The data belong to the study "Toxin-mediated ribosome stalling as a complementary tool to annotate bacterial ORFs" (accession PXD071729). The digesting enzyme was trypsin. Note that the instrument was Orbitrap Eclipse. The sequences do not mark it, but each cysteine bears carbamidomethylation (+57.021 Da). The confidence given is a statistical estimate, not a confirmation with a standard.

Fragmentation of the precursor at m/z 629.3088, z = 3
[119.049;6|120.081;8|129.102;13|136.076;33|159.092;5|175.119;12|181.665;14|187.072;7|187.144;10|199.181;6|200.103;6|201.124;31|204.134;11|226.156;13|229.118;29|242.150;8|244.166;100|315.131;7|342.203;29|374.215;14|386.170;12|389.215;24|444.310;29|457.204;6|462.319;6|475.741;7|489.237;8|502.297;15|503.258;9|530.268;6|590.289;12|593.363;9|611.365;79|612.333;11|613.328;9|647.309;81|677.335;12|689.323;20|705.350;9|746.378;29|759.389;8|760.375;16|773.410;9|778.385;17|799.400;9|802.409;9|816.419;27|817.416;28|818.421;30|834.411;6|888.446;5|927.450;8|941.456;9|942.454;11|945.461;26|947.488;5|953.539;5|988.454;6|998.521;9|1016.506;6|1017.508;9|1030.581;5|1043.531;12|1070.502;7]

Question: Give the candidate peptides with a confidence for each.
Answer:
1. KSGAWFTYEGEQLGQGK - very high

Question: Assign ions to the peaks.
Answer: {"204.134": "y2", "389.215": "y4", "502.297": "y5", "759.389": "y7", "816.419": "y8", "945.461": "y9", "530.268": "b5", "677.335": "b6", "778.385": "b7", "941.456": "b8", "1070.502": "b9", "129.102": "y1-H2O", "613.328": "y6-NH3", "799.400": "y8-NH3", "927.450": "y9-H2O", "760.375": "b7-H2O", "315.131": "int(GEQ)", "120.081": "immonium F", "136.076": "immonium Y", "159.092": "immonium W", "942.454": "b8 isotope"}
Another precursor seems to contribute: DLIIQASQAGAAVGTDAQR, 3+, precursor 629.00. Ions: y1 175.119, b2 229.118, b3 342.203, y3 374.215, y4 489.237, y5 590.289, y6 647.309, y7 746.378, y8 817.416, y9 888.446, y11 1016.506